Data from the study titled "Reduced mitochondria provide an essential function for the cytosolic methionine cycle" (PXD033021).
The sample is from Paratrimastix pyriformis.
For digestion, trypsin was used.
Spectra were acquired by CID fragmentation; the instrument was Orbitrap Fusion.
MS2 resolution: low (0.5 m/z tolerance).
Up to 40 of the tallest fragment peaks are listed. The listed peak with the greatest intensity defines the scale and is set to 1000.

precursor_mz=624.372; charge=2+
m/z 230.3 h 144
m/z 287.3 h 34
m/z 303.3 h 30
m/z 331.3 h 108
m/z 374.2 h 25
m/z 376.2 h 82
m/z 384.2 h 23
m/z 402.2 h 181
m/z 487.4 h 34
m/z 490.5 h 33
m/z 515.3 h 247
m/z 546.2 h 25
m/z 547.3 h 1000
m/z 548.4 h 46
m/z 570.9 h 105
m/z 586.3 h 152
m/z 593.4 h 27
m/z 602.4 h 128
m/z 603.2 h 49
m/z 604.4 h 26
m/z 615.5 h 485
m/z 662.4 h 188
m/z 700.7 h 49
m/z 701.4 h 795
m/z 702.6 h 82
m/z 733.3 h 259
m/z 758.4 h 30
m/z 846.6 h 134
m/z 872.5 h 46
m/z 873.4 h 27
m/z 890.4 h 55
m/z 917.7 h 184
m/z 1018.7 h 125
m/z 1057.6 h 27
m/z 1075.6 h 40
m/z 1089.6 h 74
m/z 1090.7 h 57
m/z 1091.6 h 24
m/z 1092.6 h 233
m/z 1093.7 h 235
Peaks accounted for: y1 = 376.2, y2 = 490.5, y3 = 547.3, y4 = 662.4, y5 = 733.3, y6 = 846.6, y7 = 917.7, b1 = 331.3, b2 = 402.2, b3 = 515.3, b4 = 586.3, b5 = 701.4, b6 = 758.4, b7 = 872.5, b2-H2O = 384.2, a1 = 303.3, a2 = 374.2, a3 = 487.4, prec-H2O^2 = 615.5, y3+i = 548.4, b5+i = 702.6, b7+i = 873.4
ID: [+229.1629]-TALADGNK[+229.1629]
Est. probability: 99%
Other candidates: none
Mods: a TMT 6/10/11-plex tag on the N-terminus and a TMT 6/10/11-plex tag on K8 | Chemical formula: C48[13C]8H96N12[15N]2O17 | Calculated monoisotopic mass: 1246.7287 Da | Explained intensity: 74% | Bond coverage: 7 of 7 | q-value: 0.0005 | Protein: Narbonolide/10-deoxymethynolide synthase PikA1 (PAPYR_8948, A0ABQ8U9J5) | Organism: Paratrimastix pyriformis | Neutral mass: 1246.729 Da